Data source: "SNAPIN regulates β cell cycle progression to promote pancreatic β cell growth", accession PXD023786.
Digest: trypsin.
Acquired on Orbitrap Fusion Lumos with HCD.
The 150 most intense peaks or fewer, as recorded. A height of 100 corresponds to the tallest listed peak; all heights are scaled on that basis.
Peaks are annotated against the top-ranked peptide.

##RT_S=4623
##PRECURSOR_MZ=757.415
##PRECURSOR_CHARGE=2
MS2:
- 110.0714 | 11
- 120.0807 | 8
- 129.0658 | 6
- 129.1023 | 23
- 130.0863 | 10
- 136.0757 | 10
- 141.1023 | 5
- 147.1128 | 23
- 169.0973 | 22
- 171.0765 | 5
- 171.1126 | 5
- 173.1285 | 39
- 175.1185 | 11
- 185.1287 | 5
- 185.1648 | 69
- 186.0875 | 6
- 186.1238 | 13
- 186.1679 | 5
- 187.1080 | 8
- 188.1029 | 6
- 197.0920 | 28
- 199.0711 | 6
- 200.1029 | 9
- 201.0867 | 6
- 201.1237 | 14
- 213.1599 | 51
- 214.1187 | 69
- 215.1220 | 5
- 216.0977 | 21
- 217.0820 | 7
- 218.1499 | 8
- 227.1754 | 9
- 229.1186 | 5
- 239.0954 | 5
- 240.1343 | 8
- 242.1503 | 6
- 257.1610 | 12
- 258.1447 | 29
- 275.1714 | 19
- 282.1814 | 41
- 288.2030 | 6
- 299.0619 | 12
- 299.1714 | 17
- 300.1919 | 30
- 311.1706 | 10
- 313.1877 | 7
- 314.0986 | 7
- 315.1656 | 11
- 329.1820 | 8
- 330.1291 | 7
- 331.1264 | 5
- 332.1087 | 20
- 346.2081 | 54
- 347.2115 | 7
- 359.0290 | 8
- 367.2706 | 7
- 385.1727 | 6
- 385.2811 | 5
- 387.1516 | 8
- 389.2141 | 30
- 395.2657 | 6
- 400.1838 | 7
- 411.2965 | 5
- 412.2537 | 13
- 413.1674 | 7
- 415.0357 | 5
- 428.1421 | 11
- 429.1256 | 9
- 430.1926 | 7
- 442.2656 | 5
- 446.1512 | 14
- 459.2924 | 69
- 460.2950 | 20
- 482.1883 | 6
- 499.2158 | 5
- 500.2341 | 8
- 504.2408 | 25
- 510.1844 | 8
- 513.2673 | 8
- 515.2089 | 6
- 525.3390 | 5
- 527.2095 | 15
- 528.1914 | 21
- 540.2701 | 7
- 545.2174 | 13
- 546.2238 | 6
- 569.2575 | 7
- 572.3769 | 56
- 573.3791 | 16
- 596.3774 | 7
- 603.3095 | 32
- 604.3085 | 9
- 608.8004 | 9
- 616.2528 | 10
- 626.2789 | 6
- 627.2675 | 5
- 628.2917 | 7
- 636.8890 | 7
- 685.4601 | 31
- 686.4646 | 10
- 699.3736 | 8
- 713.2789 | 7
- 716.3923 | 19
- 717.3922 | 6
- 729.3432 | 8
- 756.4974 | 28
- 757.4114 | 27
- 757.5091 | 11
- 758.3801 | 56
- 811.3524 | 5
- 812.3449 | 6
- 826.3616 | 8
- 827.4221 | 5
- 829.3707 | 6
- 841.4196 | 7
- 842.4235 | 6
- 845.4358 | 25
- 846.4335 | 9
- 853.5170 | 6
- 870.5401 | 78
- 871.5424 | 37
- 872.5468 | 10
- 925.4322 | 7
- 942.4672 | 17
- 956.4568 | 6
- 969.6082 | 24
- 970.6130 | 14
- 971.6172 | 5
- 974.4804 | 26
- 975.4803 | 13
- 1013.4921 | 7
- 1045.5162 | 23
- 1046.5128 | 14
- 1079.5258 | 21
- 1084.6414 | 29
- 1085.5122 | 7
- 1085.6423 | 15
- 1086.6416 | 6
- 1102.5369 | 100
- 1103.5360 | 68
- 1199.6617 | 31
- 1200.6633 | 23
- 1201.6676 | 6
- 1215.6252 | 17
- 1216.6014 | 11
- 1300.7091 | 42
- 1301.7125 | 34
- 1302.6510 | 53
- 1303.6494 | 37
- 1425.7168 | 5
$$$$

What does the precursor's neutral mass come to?
The value is 1512.815 Da, the product of (m/z − 1.00728) and 2.

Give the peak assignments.
147.1128 = y(1) +K, 275.1714 = y(2) +Q, 346.2081 = y(3) +A, 459.2924 = y(4) +L, 572.3769 = y(5) +I, 685.4601 = y(6) +I, 870.5401 = y(8) +NA, 969.6082 = y(9) +V, 1084.6414 = y(10) +D, 1199.6617 = y(11) +D, 1300.7091 = y(12) +T, 214.1187 = b(2) +VN, 315.1656 = b(3) +T, 430.1926 = b(4) +D, 545.2174 = b(5) +D, 829.3707 = b(8) +VNA, 129.1023 = y(1)-H2O, 130.0863 = y(1)-NH3, 257.1610 = y(2)-H2O, 258.1447 = y(2)-NH3, 329.1820 = y(3)-NH3, 442.2656 = y(4)-NH3, 853.5170 = y(8)-NH3, 699.3736 = y(13)-NH3++, 197.0920 = b(2)-NH3, 413.1674 = b(4)-NH3, 527.2095 = b(5)-H2O, 528.1914 = b(5)-NH3, 626.2789 = b(6)-H2O, 627.2675 = b(6)-NH3, 811.3524 = b(8)-H2O, 812.3449 = b(8)-NH3, 925.4322 = b(9)-NH3, 186.1238 = a(2), 757.4114 = precursor++, 185.1287 = int. AI, 186.0875 = int. NA, 188.1029 = int. NT-CO, 199.0711 = int. TD-H2O, 200.1029 = int. AQ, 216.0977 = int. NT, 217.0820 = int. TD, 227.1754 = int. II, 299.1714 = int. NAI, 313.1877 = int. LAQ, 314.0986 = int. TDD-H2O, 330.1291 = int. DDV, 331.1264 = int. NTD, 332.1087 = int. TDD, 400.1838 = int. DVNA, 411.2965 = int. AIIL, 412.2537 = int. NAII, 446.1512 = int. NTDD, 215.1220 = b(2) iso1, 347.2115 = y(3) iso1, 460.2950 = y(4) iso1, 546.2238 = b(5) iso1, 573.3791 = y(5) iso1, 686.4646 = y(6) iso1, 871.5424 = y(8) iso1, 872.5468 = y(8) iso2, 970.6130 = y(9) iso1, 971.6172 = y(9) iso2, 1085.6423 = y(10) iso1, 1086.6416 = y(10) iso2, 1200.6633 = y(11) iso1, 1201.6676 = y(11) iso2, 1301.7125 = y(12) iso1

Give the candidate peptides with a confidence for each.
{"VNTDDVNAIILAQK": "99%"}

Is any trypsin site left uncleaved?
No missed sites.